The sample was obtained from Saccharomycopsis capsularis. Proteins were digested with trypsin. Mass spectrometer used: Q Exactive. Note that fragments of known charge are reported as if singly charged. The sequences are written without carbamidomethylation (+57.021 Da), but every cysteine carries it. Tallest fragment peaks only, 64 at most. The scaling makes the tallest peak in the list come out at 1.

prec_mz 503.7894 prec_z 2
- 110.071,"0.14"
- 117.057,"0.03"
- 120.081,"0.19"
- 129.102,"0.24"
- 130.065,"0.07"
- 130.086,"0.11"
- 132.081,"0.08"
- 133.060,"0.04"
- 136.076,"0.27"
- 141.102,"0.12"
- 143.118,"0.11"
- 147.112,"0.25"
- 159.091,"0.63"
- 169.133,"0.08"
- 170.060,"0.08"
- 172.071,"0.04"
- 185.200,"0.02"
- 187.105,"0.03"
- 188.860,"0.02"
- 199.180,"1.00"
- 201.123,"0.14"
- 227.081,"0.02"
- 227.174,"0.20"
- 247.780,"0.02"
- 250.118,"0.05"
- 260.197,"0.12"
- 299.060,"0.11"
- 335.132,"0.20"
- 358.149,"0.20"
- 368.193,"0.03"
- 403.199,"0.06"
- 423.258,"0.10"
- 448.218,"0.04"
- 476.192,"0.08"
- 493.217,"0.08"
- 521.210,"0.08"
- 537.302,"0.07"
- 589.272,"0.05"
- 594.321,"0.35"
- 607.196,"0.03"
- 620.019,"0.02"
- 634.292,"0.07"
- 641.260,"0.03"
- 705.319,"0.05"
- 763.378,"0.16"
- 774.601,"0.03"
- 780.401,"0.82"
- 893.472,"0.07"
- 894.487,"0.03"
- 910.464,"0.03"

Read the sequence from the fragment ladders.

The precursor ion at m/z 503.7894 carries charge 2+, so its neutral mass is 1005.564 Da.

Start at 19.018 (water plus a proton) and follow the y series from the C-terminus:
y1 147.112: +128.094 = K
y2 260.197: +113.085 = L/I
y3 423.258: +163.061 = Y
y4 537.302: +114.044 = N
y5 594.321: +57.019 = G
y6 780.401: +186.080 = W
Step from the final y ion to the whole peptide (MH+): 226.17 = a gap consistent with L/I + L/I

Sequence with mass gaps: [226.17]WGNYLK. Read L as L or I.

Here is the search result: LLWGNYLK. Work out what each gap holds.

226.17 = LL (calculated 226.168)
The peptide's calculated mass is 1005.565 Da.

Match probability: 99%
Peaks accounted for: 129.102 is y1-H2O; 130.086 is y1-NH3; 136.076 is Y immonium; 147.112 is y1; 159.091 is W immonium; 172.071 is int GN; 199.180 is a2; 227.174 is b2; 260.197 is y2; 335.132 is int GNY; 358.149 is int WGN; 423.258 is y3; 448.218 is int GNYL; 521.210 is int WGNY; 537.302 is y4; 594.321 is y5; 763.378 is y6-NH3; 780.401 is y6